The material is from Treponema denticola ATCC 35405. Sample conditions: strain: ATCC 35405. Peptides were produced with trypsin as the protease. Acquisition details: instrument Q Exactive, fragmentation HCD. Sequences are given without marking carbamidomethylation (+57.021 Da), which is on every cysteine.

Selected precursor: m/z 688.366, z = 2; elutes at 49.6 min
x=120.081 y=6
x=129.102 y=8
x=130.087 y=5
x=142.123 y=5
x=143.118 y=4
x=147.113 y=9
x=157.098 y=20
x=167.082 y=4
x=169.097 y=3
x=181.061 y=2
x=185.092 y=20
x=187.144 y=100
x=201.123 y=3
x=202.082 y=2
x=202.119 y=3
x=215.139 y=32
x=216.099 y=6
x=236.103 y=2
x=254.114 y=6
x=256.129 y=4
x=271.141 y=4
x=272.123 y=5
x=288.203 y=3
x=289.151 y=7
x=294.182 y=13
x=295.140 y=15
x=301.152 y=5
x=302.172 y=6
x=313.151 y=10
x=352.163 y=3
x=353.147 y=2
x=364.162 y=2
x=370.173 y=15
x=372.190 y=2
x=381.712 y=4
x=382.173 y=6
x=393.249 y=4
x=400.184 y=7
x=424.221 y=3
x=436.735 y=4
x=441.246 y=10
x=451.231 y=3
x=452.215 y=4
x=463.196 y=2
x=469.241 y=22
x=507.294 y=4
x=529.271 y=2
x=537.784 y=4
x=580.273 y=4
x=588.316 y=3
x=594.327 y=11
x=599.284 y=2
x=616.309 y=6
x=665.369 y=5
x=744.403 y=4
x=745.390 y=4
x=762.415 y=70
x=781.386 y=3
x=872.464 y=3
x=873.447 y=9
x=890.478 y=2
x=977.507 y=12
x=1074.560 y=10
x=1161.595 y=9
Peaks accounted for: [(147.113, "y1"), (294.182, "y2"), (393.249, "y3"), (507.294, "y4"), (594.327, "y5"), (665.369, "y6"), (762.415, "y7"), (381.712, "y7^2"), (890.478, "y8"), (977.507, "y9"), (1074.560, "y10"), (537.784, "y10^2"), (1161.595, "y11"), (215.139, "b2"), (302.172, "b3"), (129.102, "y1-18"), (130.087, "y1-17"), (744.403, "y7-18"), (745.390, "y7-17"), (872.464, "y8-18"), (873.447, "y8-17"), (436.735, "y8-18^2"), (529.271, "y10-17^2"), (187.144, "a2"), (157.098, "int SP-28"), (167.082, "int SP-18"), (169.097, "int PA"), (185.092, "int SP"), (201.123, "int IS"), (202.082, "int SN"), (216.099, "int SQ"), (254.114, "int SPS-18"), (256.129, "int PAS"), (272.123, "int SPS"), (295.140, "int PSQ-18"), (301.152, "int SNV"), (313.151, "int PSQ"), (370.173, "int PASN"), (372.190, "int ASNV"), (400.184, "int SPSQ"), (469.241, "int PASNV"), (616.309, "int PASNVF"), (120.081, "immonium F")]
Peptide call: TISPSQPASNVFK
ID confidence: near certain
Other contenders: -
PTMs: none
Formula: C61H98N16O20
Bonds covered: 11 of 12
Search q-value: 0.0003
Neutral mass: 1374.717 Da
Order taken from the database: T1-I2